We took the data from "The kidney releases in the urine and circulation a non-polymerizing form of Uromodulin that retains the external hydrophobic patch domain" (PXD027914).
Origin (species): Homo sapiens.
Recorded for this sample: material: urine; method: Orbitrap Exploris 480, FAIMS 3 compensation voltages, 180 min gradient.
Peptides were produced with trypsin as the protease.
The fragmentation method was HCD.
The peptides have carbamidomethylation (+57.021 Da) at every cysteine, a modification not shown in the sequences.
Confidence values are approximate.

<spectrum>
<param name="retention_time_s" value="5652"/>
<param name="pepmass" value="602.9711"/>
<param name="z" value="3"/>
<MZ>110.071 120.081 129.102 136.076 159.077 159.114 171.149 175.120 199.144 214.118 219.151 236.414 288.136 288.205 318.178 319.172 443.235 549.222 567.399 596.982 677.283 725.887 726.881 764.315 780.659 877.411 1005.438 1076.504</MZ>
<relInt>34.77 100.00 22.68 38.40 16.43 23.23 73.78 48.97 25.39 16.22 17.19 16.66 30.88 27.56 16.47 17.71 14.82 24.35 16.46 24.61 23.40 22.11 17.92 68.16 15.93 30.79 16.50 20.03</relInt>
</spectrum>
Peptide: GTFVVNIAQLSQDDSGR 99%
PTMs: none; Precursor error: +0.4 ppm; Matched intensity: 60%; Bond coverage: 8 of 16; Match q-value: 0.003; Protein: Polymeric immunoglobulin receptor (PIGR, P01833); Location: 91-107; Organism: Homo sapiens; Order taken from the database: G1-T2, F3-I7, A8-Q9, S15-G16
Explained peaks:
120.081: Imm-F
159.077: b2
171.149: int. VV-CO
175.120: y1
199.144: int. VV
214.118: int. VN
288.136: b3-H2O
319.172: y3
549.222: y5
677.283: y6
764.315: y7
877.411: y8
1076.504: y10